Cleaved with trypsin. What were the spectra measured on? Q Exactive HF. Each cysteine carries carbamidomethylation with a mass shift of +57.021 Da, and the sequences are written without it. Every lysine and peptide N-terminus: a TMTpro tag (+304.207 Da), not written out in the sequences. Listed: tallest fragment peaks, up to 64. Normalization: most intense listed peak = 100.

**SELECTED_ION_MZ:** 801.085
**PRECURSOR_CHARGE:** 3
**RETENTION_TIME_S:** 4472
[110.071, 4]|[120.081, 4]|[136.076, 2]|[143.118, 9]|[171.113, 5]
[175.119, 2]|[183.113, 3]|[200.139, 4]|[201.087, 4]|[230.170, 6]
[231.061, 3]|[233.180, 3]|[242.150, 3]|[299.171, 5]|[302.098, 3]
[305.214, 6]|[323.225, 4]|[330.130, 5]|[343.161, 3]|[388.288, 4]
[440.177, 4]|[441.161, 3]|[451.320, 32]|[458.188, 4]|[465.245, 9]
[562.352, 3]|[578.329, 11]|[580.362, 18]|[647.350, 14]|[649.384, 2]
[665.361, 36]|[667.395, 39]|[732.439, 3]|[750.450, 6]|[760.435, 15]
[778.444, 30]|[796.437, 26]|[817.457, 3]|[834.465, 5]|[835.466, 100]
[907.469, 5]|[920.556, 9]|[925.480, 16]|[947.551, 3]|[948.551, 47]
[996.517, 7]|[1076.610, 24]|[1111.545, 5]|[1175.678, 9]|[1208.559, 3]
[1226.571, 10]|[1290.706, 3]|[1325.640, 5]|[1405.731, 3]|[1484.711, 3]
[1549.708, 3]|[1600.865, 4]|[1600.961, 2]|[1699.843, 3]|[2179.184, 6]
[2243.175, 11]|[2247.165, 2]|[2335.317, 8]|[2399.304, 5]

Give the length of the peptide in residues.
Number of residues: 16.

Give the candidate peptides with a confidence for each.
1. CLSIGIQVDDAEESEK, secure

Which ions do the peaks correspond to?
143.118  internal-IG-28
171.113  internal-IG
201.087  internal-AE
231.061  internal-DD
242.150  internal-IQ
299.171  internal-GIQ
302.098  internal-DDA
305.214  whole tag
330.130  internal-VDD
343.161  internal-QVD
451.320  y(1)
458.188  internal-QVDD
465.245  b(1)
562.352  y(2)-18
578.329  b(2)
580.362  y(2)
647.350  b(3)-18
649.384  y(3)-18
665.361  b(3)
667.395  y(3)
750.450  a(4)
760.435  b(4)-18
778.444  b(4)
796.437  y(4)
817.457  b(5)-18
835.466  b(5)
907.469  y(5)-18
920.556  a(6)
925.480  y(5)
948.551  b(6)
996.517  y(6)
1076.610  b(7)
1111.545  y(7)
1175.678  b(8)
1208.559  y(8)-18
1226.571  y(8)
1290.706  b(9)
1325.640  y(9)
1405.731  b(10)

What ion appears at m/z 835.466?
The signal at m/z 835.466 corresponds to b(5), namely the first 5 residues (CLSIG), charge 1+.